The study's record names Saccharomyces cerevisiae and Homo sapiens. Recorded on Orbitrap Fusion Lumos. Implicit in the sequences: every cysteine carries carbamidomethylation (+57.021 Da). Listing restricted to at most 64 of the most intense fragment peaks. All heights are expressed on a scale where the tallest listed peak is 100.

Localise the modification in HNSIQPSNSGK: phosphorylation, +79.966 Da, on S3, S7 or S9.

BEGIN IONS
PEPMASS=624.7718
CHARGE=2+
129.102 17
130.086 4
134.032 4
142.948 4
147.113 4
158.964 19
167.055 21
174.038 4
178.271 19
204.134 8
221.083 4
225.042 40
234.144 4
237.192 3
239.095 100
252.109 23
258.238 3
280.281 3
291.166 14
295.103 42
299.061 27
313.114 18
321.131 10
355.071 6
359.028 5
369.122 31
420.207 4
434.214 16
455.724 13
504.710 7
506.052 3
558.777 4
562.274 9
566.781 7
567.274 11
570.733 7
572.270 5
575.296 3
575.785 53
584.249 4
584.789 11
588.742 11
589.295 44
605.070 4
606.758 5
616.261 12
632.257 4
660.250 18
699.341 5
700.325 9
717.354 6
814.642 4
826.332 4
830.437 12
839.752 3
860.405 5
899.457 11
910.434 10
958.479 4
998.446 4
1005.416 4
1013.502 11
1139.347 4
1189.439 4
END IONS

The site that agrees with y6 at 589.295, b5 at 660.250 and y8 at 830.437 is S3 and not S7. Looking at y3 at 291.166, y6 at 589.295 and b5 at 660.250, the match is with S3, not with S9. So it is S3: HNS(+79.97)IQPSNSGK.

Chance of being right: 0.99
Labelled peaks:
mz,ion
129.102,y1-H2O
130.086,y1-NH3
147.113,y1
204.134,y2
252.109,b2
291.166,y3
321.131,b3-H3PO4
434.214,b4-H3PO4
562.274,b5-H3PO4
572.270,y6-NH3
575.785,precursor-H3PO4++
589.295,y6
616.261,precursor-NH3++
632.257,a5
660.250,b5
699.341,y7-H2O
700.325,y7-NH3
717.354,y7
826.332,b7-H2O
830.437,y8
860.405,b8-H3PO4
899.457,y9-H3PO4
1013.502,y10-H3PO4